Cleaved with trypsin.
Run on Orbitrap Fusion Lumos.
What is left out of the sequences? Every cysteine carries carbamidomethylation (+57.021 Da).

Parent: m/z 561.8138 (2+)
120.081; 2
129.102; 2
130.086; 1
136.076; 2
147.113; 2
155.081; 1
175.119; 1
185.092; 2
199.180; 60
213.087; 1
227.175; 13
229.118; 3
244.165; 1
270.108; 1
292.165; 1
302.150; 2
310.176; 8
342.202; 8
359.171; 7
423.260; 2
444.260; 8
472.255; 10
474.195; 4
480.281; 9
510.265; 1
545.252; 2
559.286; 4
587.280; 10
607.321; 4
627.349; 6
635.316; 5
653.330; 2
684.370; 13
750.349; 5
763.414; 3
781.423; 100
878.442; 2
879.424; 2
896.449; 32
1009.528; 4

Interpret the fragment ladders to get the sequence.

At charge 2+, a precursor m/z of 561.8138 gives a neutral mass of 1121.613 Da.

The y series goes from the C-terminus, and its starting value is water plus a proton (19.018):
y1 147.113: +128.095 = K
y2 310.176: +163.063 = Y
y3 423.260: +113.084 = L/I
y4 480.281: +57.021 = G
y5 627.349: +147.068 = F
y6 684.370: +57.021 = G
y7 781.423: +97.053 = P
y8 896.449: +115.026 = D
y9 1009.528: +113.079 = L/I
Whole peptide (MH+) minus the last y ion: 113.09 = L/I

b series | from N-terminus | start H+ (1.007):
b2 227.175: +226.168 = possibly L/I + L/I
b3 342.202: +115.027 = D

The peptide LIDPGFGIYK is the match, with a theoretical mass of 1121.612 Da. The masses do not tell L from I, so that choice is not read from the ladders.

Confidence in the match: 0.99
Peak annotations:
| m/z | ion |
|---|---|
| 781.423 | y7 |
| 199.180 | a2 |
| 896.449 | y8 |
| 227.175 | b2 |
| 684.370 | y6 |
| 472.255 | int. PGFGI |
| 480.281 | y4 |
| 342.202 | b3 |
| 310.176 | y2 |
| 359.171 | int. PGFG |
| 627.349 | y5 |
| 635.316 | int. PGFGIY |
| 1009.528 | y9 |
| 229.118 | int. ID |
| 147.113 | y1 |
| 302.150 | int. PGF |
| 129.102 | y1-18 |
| 185.092 | int. DP-28 |
| 878.442 | y8-18 |
| 120.081 | imm F |
| 879.424 | y8-17 |
| 423.260 | y3 |
| 136.076 | imm Y |
| 130.086 | y1-17 |
| 155.081 | int. PG |
| 270.108 | int. DPG |
| 213.087 | int. DP |
| 292.165 | y2-18 |